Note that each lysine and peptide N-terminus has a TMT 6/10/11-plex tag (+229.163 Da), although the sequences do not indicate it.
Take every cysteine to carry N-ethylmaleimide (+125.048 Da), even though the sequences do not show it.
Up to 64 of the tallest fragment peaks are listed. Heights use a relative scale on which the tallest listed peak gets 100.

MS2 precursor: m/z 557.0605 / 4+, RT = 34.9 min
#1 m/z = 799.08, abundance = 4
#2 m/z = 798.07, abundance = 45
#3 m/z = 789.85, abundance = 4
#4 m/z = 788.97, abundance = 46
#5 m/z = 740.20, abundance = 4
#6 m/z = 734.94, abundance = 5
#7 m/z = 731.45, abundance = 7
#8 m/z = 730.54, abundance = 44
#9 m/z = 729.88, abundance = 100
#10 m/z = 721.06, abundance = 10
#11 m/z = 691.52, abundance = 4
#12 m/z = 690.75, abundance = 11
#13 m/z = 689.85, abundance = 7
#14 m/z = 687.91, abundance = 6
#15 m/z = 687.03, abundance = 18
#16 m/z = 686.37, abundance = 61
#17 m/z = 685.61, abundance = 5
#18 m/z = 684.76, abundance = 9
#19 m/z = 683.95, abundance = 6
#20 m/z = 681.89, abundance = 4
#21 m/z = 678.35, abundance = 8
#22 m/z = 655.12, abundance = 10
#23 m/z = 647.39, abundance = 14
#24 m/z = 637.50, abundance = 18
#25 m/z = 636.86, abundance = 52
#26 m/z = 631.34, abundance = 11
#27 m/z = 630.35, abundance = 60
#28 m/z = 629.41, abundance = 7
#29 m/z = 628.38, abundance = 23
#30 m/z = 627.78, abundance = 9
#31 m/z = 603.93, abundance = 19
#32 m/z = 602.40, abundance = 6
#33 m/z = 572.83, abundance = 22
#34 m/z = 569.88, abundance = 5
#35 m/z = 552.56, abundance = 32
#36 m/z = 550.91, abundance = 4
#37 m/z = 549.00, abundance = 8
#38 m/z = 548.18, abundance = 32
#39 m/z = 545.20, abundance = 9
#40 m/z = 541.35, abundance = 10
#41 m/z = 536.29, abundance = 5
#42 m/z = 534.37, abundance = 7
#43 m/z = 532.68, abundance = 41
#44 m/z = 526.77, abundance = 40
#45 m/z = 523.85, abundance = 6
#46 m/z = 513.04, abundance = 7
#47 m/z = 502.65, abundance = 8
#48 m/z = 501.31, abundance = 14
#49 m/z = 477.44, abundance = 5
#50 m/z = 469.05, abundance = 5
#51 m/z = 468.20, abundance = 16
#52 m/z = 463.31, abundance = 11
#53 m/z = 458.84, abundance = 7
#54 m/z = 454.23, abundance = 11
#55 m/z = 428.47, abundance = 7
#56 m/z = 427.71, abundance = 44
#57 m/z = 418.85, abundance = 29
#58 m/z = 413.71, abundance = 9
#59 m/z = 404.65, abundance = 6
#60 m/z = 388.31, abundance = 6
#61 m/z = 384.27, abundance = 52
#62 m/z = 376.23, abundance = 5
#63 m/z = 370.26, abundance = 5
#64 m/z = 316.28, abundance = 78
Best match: SALEHSVQCAVDVKR, very high, 99%
Monoisotopic mass: 2224.2040 Da; Intensity explained: 46%; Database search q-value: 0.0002; Protein: Catalase (Cat, P24270); Taxon: Mus musculus
Peak assignments:
#1 m/z = 799.08, abundance = 4, ann = ?
#2 m/z = 798.07, abundance = 45, ann = b12(2+)
#3 m/z = 789.85, abundance = 4, ann = ?
#4 m/z = 788.97, abundance = 46, ann = ?
#5 m/z = 740.20, abundance = 4, ann = ?
#6 m/z = 734.94, abundance = 5, ann = ?
#7 m/z = 731.45, abundance = 7, ann = ?
#8 m/z = 730.54, abundance = 44, ann = ?
#9 m/z = 729.88, abundance = 100, ann = y10(2+)
#10 m/z = 721.06, abundance = 10, ann = y10-H2O(2+)
#11 m/z = 691.52, abundance = 4, ann = ?
#12 m/z = 690.75, abundance = 11, ann = b10(2+)
#13 m/z = 689.85, abundance = 7, ann = ?
#14 m/z = 687.91, abundance = 6, ann = ?
#15 m/z = 687.03, abundance = 18, ann = ?
#16 m/z = 686.37, abundance = 61, ann = y9(2+)
#17 m/z = 685.61, abundance = 5, ann = ?
#18 m/z = 684.76, abundance = 9, ann = ?
#19 m/z = 683.95, abundance = 6, ann = ?
#20 m/z = 681.89, abundance = 4, ann = ?
#21 m/z = 678.35, abundance = 8, ann = ?
#22 m/z = 655.12, abundance = 10, ann = ?
#23 m/z = 647.39, abundance = 14, ann = ?
#24 m/z = 637.50, abundance = 18, ann = ?
#25 m/z = 636.86, abundance = 52, ann = y8(2+)
#26 m/z = 631.34, abundance = 11, ann = ?
#27 m/z = 630.35, abundance = 60, ann = b4
#28 m/z = 629.41, abundance = 7, ann = ?
#29 m/z = 628.38, abundance = 23, ann = ?
#30 m/z = 627.78, abundance = 9, ann = ?
#31 m/z = 603.93, abundance = 19, ann = ?
#32 m/z = 602.40, abundance = 6, ann = ?
#33 m/z = 572.83, abundance = 22, ann = y7(2+)
#34 m/z = 569.88, abundance = 5, ann = ?
#35 m/z = 552.56, abundance = 32, ann = prec-H2O(4+)
#36 m/z = 550.91, abundance = 4, ann = ?
#37 m/z = 549.00, abundance = 8, ann = ?
#38 m/z = 548.18, abundance = 32, ann = ?
#39 m/z = 545.20, abundance = 9, ann = ?
#40 m/z = 541.35, abundance = 10, ann = b8(2+)
#41 m/z = 536.29, abundance = 5, ann = ?
#42 m/z = 534.37, abundance = 7, ann = ?
#43 m/z = 532.68, abundance = 41, ann = ?
#44 m/z = 526.77, abundance = 40, ann = ?
#45 m/z = 523.85, abundance = 6, ann = ?
#46 m/z = 513.04, abundance = 7, ann = ?
#47 m/z = 502.65, abundance = 8, ann = ?
#48 m/z = 501.31, abundance = 14, ann = b3
#49 m/z = 477.44, abundance = 5, ann = b7(2+)
#50 m/z = 469.05, abundance = 5, ann = ?
#51 m/z = 468.20, abundance = 16, ann = b7-H2O(2+)
#52 m/z = 463.31, abundance = 11, ann = ?
#53 m/z = 458.84, abundance = 7, ann = ?
#54 m/z = 454.23, abundance = 11, ann = ?
#55 m/z = 428.47, abundance = 7, ann = ?
#56 m/z = 427.71, abundance = 44, ann = b6(2+)
#57 m/z = 418.85, abundance = 29, ann = ?
#58 m/z = 413.71, abundance = 9, ann = ?
#59 m/z = 404.65, abundance = 6, ann = ?
#60 m/z = 388.31, abundance = 6, ann = b2
#61 m/z = 384.27, abundance = 52, ann = b5(2+)
#62 m/z = 376.23, abundance = 5, ann = ?
#63 m/z = 370.26, abundance = 5, ann = b2-H2O
#64 m/z = 316.28, abundance = 78, ann = ?

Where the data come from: The sample was obtained from Mus musculus. The protein sample was treated with trypsin for digestion. The measurements used LTQ Orbitrap Velos as the mass spectrometer and CID for fragmentation. MS2 resolution: low (0.5 m/z tolerance).